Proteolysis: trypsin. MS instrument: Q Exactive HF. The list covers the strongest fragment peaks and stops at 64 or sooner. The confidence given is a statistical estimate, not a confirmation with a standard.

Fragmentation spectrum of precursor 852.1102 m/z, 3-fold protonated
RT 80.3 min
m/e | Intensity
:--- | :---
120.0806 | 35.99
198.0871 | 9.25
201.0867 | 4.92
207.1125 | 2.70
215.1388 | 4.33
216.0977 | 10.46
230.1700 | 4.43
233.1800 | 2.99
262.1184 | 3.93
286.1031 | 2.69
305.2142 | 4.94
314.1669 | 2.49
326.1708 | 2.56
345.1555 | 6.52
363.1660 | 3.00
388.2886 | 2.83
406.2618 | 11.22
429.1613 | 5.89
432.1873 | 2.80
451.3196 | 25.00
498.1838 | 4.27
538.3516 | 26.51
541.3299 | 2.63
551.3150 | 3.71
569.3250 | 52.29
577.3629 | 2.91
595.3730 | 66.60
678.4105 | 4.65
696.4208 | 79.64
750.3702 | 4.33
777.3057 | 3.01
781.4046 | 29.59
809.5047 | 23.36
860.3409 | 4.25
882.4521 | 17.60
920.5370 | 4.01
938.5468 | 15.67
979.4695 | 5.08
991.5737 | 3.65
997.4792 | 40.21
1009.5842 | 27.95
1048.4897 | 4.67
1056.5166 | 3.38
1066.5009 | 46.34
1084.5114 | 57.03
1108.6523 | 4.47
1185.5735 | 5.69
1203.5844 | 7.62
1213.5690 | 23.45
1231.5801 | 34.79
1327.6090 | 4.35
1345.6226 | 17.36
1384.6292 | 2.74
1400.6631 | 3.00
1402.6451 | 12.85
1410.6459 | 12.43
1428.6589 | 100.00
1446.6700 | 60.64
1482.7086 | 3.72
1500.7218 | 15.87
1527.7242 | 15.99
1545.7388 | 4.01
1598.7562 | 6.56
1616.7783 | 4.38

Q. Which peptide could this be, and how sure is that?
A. (tmtpro)-TYPDTDSFNTVAEITGSK(tmtpro) [0.99]

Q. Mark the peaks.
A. 1428.66 (b10-H2O), 696.42 (y4), 595.37 (y3), 1446.67 (b10), 1084.51 (b7), 569.33 (b2), 1066.50 (b7-H2O), 997.48 (b6), 120.08 (imm F), 1231.58 (b8), 781.40 (b4), 1009.58 (y7), 538.35 (y2), 451.32 (y1), 1213.57 (b8-H2O), 809.50 (y5), 882.45 (b5), 1345.62 (b9), 1527.72 (b11-H2O), 938.55 (y6), 406.26 (b1), 216.10 (int. NT), 198.09 (int. NT-H2O), 1203.58 (a8), 1598.76 (b12-H2O), 345.16 (int. FNT-H2O), 429.16 (int. PDTD), 979.47 (b6-H2O), 305.21 (cleaved tag), 201.09 (int. AE), 678.41 (y4-H2O), 1108.65 (y8), 1616.78 (b12), 1327.61 (b9-H2O), 215.14 (int. IT), 920.54 (y6-H2O), 1545.74 (b11), 262.12 (int. FN), 551.32 (b2-H2O), 991.57 (y7-H2O), 1056.52 (a7), 363.17 (int. FNT), 577.36 (y3-H2O), 541.33 (a2)

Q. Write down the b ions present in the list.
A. b1, b2, b4, b5, b6, b7, b8, b9, b10, b11 and b12.

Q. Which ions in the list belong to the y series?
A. y1, y2, y3, y4, y5, y6, y7 and y8.

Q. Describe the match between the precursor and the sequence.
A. Against the calculated m/z of 852.1105, the error is -0.3 ppm.

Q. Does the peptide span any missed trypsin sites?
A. None.